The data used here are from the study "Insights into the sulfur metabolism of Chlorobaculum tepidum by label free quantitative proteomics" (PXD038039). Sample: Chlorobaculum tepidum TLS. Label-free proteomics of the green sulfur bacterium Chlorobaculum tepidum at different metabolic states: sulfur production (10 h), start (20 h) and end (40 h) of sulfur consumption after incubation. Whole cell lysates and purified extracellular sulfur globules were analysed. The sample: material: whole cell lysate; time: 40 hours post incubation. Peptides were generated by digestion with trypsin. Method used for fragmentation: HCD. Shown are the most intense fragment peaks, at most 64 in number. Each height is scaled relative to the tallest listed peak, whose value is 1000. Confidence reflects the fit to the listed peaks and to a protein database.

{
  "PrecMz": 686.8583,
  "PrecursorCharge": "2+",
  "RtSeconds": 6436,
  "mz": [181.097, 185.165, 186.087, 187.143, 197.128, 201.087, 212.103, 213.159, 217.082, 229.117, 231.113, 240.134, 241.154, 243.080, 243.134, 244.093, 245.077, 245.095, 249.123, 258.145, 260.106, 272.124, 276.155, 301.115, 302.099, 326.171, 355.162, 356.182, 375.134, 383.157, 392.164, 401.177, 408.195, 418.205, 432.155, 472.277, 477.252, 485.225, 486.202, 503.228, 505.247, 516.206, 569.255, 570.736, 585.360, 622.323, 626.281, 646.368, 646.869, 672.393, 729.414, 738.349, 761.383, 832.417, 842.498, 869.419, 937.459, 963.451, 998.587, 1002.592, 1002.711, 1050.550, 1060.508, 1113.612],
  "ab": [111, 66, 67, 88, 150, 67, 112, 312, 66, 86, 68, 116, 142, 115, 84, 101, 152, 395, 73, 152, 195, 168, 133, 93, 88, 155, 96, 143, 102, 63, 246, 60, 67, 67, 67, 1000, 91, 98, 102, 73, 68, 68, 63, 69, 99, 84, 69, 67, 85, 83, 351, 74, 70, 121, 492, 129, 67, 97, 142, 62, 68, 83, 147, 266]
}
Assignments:
mz,ion
276.155,y2
472.277,y4
585.360,y5
672.393,y6
729.414,y7
842.498,y8
998.587,y10
1113.612,y11
260.106,b2
375.134,b3
432.155,b4
258.145,y2-H2O
243.080,b2-NH3
272.124,internal-DGV
301.115,internal-QDG
326.171,internal-PVE
Likeliest peptide: MQDGVIGSLPVEK (99%)
Modified residues: none | Formula: C59H101N15O20S | Mass error: -3.5 ppm | Explained intensity: 42% | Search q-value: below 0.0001 | Source protein: Partitioning protein, ParB family (CT1851, Q8KBD7) | Location: 31-43 | Species: Chlorobaculum tepidum | Precursor neutral mass: 1371.702 Da | Order taken from the database: M1-Q2, P10-V11, E12-K13